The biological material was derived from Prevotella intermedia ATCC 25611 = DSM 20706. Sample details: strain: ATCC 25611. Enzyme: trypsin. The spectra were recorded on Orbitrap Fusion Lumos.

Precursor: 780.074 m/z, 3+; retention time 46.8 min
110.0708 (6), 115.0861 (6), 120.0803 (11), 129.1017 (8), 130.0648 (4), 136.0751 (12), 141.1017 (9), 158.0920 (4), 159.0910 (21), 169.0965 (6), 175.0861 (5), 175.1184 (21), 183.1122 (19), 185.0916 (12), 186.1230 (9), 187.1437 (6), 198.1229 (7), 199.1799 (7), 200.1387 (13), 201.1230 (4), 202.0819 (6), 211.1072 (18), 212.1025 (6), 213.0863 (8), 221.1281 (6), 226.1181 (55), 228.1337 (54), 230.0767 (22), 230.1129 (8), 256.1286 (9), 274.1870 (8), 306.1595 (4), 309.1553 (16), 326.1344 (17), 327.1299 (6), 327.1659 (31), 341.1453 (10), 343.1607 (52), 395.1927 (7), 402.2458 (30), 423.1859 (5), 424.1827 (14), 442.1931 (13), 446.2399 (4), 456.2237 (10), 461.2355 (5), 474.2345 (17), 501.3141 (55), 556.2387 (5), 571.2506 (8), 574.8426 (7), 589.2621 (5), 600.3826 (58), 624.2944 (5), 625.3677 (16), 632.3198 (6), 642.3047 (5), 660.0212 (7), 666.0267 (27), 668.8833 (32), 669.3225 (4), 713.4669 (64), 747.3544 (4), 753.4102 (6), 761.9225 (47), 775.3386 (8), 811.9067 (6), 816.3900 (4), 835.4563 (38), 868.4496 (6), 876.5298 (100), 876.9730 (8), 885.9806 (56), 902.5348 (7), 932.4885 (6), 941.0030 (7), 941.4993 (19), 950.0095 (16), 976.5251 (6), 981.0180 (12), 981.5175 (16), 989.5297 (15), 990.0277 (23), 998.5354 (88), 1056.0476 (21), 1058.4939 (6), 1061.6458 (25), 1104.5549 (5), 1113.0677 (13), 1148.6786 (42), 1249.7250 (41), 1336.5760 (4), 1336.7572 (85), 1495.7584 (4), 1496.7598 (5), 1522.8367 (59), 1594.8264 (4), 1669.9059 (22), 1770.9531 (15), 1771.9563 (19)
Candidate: INDPQTFWSTSK(cam)YLVVQVR [strong, 90%]
PTMs: carbamidomethylation on K12 | Formula: C107H164N28O31 | Theoretical neutral mass: 2337.2117 Da | Intensity explained: 84% | Backbone bonds with an ion: 18 of 18 | Order not shown by the fragments: none
Peak identities: {"120.08": "Imm-F", "136.08": "Imm-Y", "158.09": "y1-NH3", "159.09": "Imm-W", "175.12": "y1", "185.09": "internal-DP-CO", "198.12": "internal-PQ-CO", "200.14": "a2", "202.08": "internal-ND-CO", "211.11": "b2-NH3", "212.10": "internal-QT-H2O", "213.09": "internal-DP", "226.12": "internal-PQ", "228.13": "b2", "230.08": "internal-ND", "230.11": "internal-QT", "274.19": "y2", "309.16": "internal-PQT-H2O", "326.13": "b3-NH3", "327.13": "internal-NDP", "327.17": "internal-PQT", "341.15": "internal-DPQ", "343.16": "b3", "402.25": "y3", "423.19": "b4-NH3", "442.19": "internal-DPQT", "461.24": "internal-STSK(cam)", "474.23": "internal-PQTF", "501.31": "y4", "574.84": "y9²⁺", "600.38": "y5", "625.37": "y10²⁺", "666.03": "y16³⁺", "668.88": "y11²⁺", "669.32": "b6", "713.47": "y6", "753.41": "y12-NH3²⁺", "761.92": "y12²⁺", "816.39": "b7", "835.46": "y13²⁺", "876.53": "y7", "876.97": "y14-H2O²⁺", "885.98": "y14²⁺", "941.00": "y15-H2O²⁺", "941.50": "y15-NH3²⁺", "950.01": "y15²⁺", "989.53": "y16-H2O²⁺", "990.03": "y16-NH3²⁺", "998.54": "y16²⁺", "1056.05": "y17²⁺", "1061.65": "y8", "1104.55": "y18-NH3²⁺", "1113.07": "y18²⁺", "1148.68": "y9", "1249.73": "y10", "1336.76": "y11", "1522.84": "y12", "1669.91": "y13", "1770.95": "y14", "1771.96": "y14 13C"}